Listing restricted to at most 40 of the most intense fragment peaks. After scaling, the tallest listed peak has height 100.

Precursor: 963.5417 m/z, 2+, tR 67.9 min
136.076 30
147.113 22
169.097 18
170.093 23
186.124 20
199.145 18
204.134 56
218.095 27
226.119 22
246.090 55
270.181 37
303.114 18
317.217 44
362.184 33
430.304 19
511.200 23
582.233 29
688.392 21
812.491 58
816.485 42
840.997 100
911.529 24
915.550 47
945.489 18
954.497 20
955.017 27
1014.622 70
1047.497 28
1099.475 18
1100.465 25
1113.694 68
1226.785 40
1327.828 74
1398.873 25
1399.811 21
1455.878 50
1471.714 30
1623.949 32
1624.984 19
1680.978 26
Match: NMGPAGATLVVVKEEILGK, confident
Mods: none | Formula: C85H148N22O26S | Precursor error: +1.7 ppm | Explained intensity: 76% | Backbone bonds with an ion: 15 of 18 | Measured neutral mass: 1925.069 Da | Order taken from the database: N1-M2, P4-A5
What each peak is:
147.113 → y(1)
204.134 → y(2)
317.217 → y(3)
430.304 → y(4)
688.392 → y(6)
816.485 → y(7)
915.550 → y(8)
1014.622 → y(9)
1113.694 → y(10)
1226.785 → y(11)
1327.828 → y(12)
1398.873 → y(13)
1455.878 → y(14)
1623.949 → y(16)
812.491 → y(16)++
1680.978 → y(17)
840.997 → y(17)++
246.090 → b(2)
303.114 → b(3)
186.124 → y(2)-H2O
511.200 → b(6)-NH3
582.233 → b(7)-NH3
218.095 → a(2)
955.017 → prec-NH3++
169.097 → int PA
199.145 → int VV
226.119 → int GPA

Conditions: Organism of origin: Maribacter sp. MAR_2009_72. Recorded for this sample: strain: MAR_2009_72 (DSM 29384); material: cells; medium: HaHa_100V with 0.3 g/L casamino acids; treatment: galactose; dose: 2 g/L; time: harvest at OD600 0.25. Enzyme used for proteolysis: trypsin. Mass spectrometer: Q Exactive HF. Fragmentation method: HCD.